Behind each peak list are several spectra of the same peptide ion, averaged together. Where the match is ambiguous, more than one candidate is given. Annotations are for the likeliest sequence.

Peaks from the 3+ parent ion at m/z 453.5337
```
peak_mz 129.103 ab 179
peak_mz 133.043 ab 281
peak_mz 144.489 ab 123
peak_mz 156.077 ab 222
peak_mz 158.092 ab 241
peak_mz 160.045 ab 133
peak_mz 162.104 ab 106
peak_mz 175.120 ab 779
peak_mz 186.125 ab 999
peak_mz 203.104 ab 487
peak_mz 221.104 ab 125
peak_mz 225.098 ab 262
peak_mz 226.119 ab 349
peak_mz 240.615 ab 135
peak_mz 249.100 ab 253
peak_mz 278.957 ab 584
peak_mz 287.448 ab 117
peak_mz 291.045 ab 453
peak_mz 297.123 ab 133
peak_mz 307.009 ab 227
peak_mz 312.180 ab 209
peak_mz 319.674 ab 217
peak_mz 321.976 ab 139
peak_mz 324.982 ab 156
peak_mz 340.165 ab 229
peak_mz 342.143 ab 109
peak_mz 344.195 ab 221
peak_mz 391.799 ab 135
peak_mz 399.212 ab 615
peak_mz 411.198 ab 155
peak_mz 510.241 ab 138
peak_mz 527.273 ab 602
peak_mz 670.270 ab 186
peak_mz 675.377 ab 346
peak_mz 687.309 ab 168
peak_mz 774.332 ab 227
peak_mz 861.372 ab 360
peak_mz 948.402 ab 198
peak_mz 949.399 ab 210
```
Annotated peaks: 175.12 y1 | 312.18 y2 | 399.21 y3 | 527.27 y4 | 687.31 y5 | 774.33 y6 | 861.37 y7 | 948.40 y8 | 226.12 b2 | 340.17 b3 | 411.20 b4 | 158.09 y1-NH3 | 510.24 y4-NH3 | 670.27 y5-NH3 | 225.10 internal SH | 133.04 C(cam) immonium | 949.40 y8+i
Best hit: PQNASSSC[+57.0215]QSHR, high
Elemental formula: C51H83N21O21S | Share of listed intensity explained: 48% | Cleavages seen: 10 of 11 | Protein match: Filaggrin-2 (FLG2, Q5D862) | Stretches of unproven order: P1-Q2

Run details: The sample analysed here came from Homo sapiens. MS2 fragmentation method: HCD.